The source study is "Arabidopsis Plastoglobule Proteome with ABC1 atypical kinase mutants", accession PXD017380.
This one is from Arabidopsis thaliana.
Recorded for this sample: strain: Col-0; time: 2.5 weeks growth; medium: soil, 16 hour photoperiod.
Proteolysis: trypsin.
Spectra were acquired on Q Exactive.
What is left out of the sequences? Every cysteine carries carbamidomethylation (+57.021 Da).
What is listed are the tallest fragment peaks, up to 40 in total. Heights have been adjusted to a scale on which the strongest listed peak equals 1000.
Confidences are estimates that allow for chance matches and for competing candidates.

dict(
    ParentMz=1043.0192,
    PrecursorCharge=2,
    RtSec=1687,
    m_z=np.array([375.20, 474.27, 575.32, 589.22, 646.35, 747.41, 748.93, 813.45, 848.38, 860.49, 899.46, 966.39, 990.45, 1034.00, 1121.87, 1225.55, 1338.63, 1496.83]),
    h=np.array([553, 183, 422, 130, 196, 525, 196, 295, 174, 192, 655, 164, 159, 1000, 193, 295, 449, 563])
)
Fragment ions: 375.20 -> y4, 474.27 -> y5, 575.32 -> y6, 646.35 -> y7, 747.41 -> y8, 860.49 -> y9, 1496.83 -> y15, 748.93 -> y15++, 813.45 -> y16++, 899.46 -> y18++, 1225.55 -> b12, 1338.63 -> b13, 966.39 -> b10-H2O, 1034.00 -> prec-H2O++
Suggested sequence: TADGDEGGKH[Oxidation]QLITATVNGGK (35%)
Observed mass: 2084.024 Da